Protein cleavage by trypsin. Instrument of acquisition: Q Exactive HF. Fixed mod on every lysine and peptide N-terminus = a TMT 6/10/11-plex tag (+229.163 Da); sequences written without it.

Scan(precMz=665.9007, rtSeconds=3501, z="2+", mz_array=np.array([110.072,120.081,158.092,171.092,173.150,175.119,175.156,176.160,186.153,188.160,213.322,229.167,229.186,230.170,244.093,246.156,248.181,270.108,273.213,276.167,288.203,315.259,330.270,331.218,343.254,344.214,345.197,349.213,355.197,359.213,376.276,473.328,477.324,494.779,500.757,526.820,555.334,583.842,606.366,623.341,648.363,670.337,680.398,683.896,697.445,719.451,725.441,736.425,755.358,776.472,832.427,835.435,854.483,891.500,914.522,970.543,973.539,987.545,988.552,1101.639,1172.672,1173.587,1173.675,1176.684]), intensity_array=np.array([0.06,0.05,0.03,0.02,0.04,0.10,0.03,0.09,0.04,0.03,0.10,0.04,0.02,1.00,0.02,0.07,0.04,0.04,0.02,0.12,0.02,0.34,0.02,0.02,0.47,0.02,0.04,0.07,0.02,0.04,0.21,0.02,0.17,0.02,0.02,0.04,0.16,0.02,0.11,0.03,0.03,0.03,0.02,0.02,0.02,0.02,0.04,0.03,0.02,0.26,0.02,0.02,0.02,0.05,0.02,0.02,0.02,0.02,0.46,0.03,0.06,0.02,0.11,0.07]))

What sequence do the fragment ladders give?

The precursor m/z of 665.9007 at charge 2+ translates to a neutral mass of 1329.787 Da.

The y series goes from the C-terminus, and its starting value is water plus a proton (19.018):
y1 376.276: +357.258 = K(+229.16)
y2 477.324: +101.048 = T
y3 606.366: +129.042 = E
y4 719.451: +113.085 = L/I
y5 776.472: +57.021 = G
y6 891.500: +115.028 = D
y7 988.552: +97.052 = P
Gap between the last y ion and the whole peptide (MH+): 342.24 = L/I with the terminal +229.16

b-ion series, N-terminus onward, starting at 1.007 (a proton):
b1 343.254: +342.247 = L/I with the terminal +229.16
b3 555.334: +212.080 = a gap that fits D + P (order open)
b5 725.441: +170.107 = a gap that fits A + V, or G + L/I (order open)
b6 854.483: +129.042 = E
Spacing between the final b ion and MH+ minus water: 458.30 = a gap that fits K(+229.16) + T (order open)

We match the spectrum to LPDGIETK, calculated mass 1329.791 Da. The steps do not tell L from I, so the letters chosen there are not shown by the ladders.

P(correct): 99%
Peaks accounted for:
| m/z | ion |
|---|---|
| 230.170 | cleaved tag |
| 270.108 | int PDG |
| 315.259 | a1 |
| 343.254 | b1 |
| 376.276 | y1 |
| 477.324 | y2 |
| 494.779 | y7++ |
| 555.334 | b3 |
| 606.366 | y3 |
| 697.445 | a5 |
| 719.451 | y4 |
| 725.441 | b5 |
| 776.472 | y5 |
| 854.483 | b6 |
| 891.500 | y6 |
| 970.543 | y7-H2O |
| 988.552 | y7 |